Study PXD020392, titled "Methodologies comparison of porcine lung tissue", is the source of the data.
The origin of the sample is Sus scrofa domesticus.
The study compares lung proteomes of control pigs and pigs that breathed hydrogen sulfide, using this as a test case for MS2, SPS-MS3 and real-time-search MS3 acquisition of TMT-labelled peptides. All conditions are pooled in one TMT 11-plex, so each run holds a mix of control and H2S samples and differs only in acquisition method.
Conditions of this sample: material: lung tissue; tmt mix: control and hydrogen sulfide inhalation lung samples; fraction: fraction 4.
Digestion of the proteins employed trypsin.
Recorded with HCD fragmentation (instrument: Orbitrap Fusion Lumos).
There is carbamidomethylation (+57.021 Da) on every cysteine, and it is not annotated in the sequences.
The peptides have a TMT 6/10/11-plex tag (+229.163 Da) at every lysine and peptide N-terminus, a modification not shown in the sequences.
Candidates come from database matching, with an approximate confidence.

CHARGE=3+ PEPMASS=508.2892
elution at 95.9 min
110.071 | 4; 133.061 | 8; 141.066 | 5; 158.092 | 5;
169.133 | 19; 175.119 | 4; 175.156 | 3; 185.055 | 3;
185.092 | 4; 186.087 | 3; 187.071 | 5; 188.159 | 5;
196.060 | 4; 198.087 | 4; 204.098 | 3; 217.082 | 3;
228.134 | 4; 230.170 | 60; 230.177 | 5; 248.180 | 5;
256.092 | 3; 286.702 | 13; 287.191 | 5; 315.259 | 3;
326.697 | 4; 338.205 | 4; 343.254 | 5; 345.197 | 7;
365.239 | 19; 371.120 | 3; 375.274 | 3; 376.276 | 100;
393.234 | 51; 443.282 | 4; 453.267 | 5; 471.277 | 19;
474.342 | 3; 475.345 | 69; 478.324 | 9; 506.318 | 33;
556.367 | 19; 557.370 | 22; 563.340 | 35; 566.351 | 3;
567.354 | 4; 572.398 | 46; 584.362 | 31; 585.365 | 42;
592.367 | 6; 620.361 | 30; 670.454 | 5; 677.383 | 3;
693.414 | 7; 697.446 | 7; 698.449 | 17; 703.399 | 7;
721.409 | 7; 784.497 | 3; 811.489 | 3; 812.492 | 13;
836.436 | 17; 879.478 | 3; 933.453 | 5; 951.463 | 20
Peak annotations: 376.276 y1, 475.345 y2, 572.398 y3, 286.702 y3++, 393.234 b1, 506.318 b2, 563.340 b3, 620.361 b4, 721.409 b5, 836.436 b6, 951.463 b7, 703.399 b5-H2O, 933.453 b7-H2O, 365.239 a1, 478.324 a2, 592.367 a4, 693.414 a5, 217.082 int(TD), 228.134 int(LGG), 230.170 cleaved tag
Matches:
1. YLGGTDDPVK (99%)
Calculated monoisotopic mass: 1521.8445 Da
Share of listed intensity explained: 62%
Bonds covered: 9 of 9
Precursor neutral mass: 1521.846 Da
Order not shown by the fragments: none